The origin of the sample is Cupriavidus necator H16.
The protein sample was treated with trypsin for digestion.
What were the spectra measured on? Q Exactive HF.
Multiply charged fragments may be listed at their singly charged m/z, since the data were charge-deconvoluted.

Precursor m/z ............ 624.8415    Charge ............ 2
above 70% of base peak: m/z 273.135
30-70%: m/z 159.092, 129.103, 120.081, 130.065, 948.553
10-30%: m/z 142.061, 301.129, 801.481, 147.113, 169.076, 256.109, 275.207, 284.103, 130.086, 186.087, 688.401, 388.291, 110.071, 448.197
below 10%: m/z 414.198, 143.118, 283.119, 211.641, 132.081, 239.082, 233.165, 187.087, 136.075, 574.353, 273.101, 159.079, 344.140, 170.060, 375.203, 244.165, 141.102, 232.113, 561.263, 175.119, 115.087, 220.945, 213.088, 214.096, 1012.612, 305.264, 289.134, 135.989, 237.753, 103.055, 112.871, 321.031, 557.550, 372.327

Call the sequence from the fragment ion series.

For precursor m/z 624.8415 and charge 2+: neutral mass 1247.668 Da.

Take water plus a proton (19.018) as the start and read the y series from the C-terminus:
y1 147.113: +128.095 = K
y2 275.207: +128.094 = K
y3 388.291: +113.084 = L/I
y ion 574.353: +186.062 = a gap that could be W, or A + D, or E + G
y ion 688.401: +114.048 = N
y ion 801.481: +113.080 = L/I
y ion 948.553: +147.072 = F
Subtracting the last y ion from MH+: 300.12 = a gap that could be H + Y, or N + W

From a start of one proton (1.007), the b ions read from the N-terminal end:
b2 301.129: +300.122 = a gap that could be H + Y, or N + W
b3 448.197: +147.068 = F

So far the sequence reads [gap 300.122]FLN[gap 186.062]LKK, with masses in place of the unread parts. Any L could be I.

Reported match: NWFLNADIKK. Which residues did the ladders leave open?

NW weighs 300.122, for the gap of 300.122.
AD weighs 186.064, for the gap of 186.062.
Whole peptide: calculated 1247.666 Da, measured 1247.668.

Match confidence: confident
Peaks accounted for: {"y1": 147.113, "y2": 275.207, "y3": 388.291, "y5": 574.353, "y6": 688.401, "y7": 801.481, "y8": 948.553, "b2": 301.129, "b3": 448.197, "y1-H2O": 129.103, "y1-NH3": 130.086, "b2-H2O": 283.119, "b2-NH3": 284.103, "a2": 273.135, "internal-NA": 186.087, "internal-FLN": 375.203, "internal-LNAD": 414.198, "immonium F": 120.081, "immonium W": 159.092}